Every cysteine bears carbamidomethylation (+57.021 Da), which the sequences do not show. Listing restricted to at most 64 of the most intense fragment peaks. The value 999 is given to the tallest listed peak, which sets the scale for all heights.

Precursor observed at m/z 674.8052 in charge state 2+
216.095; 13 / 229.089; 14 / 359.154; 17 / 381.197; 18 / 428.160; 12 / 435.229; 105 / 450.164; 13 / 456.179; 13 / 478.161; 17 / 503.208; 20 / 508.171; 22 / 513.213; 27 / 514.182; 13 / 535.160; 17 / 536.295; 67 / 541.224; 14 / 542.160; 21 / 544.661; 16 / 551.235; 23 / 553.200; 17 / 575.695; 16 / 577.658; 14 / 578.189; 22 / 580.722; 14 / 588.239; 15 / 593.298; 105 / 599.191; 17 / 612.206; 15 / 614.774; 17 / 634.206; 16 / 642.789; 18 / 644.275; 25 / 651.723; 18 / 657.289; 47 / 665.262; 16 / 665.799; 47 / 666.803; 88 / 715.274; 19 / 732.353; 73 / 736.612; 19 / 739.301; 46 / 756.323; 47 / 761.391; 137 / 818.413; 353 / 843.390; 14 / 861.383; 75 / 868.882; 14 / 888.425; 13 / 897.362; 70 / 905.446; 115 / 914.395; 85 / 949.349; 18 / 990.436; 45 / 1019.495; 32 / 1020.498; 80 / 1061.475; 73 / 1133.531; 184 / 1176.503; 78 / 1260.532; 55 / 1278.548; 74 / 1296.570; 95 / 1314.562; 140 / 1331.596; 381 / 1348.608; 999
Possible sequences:
  SQNNSGPAGTPYR: almost certain
Modified residues: none
Calculated mass: 1347.6167 Da
Intensity explained: 33%
Source protein: RRM domain-containing protein (PDIGIT_LOCUS12412, A0A9W4XSQ4)
Position in protein: 357-369
Taxon: Periconia digitata
Neutral mass: 1347.596 Da
Residues whose order the peaks leave open: S1-Q2, P7-A8, G9-T10, P11-R13
What each peak is:
m/z 435.23: y(3)
m/z 593.30: y(5)
m/z 761.39: y(7)
m/z 381.20: y(7)^2+
m/z 818.41: y(8)
m/z 905.45: y(9)
m/z 1019.50: y(10)
m/z 1133.53: y(11)
m/z 216.10: b(2)
m/z 588.24: b(6)
m/z 756.32: b(8)
m/z 914.40: b(10)
m/z 888.43: y(9)-NH3
m/z 513.21: b(5)-H2O
m/z 514.18: b(5)-NH3
m/z 739.30: b(8)-NH3
m/z 897.36: b(10)-NH3
m/z 665.80: precursor-H2O^2+

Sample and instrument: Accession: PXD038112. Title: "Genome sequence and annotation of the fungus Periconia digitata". The sample originates from Periconia digitata. Digestion of the proteins employed trypsin. Acquisition instrument: timsTOF Pro.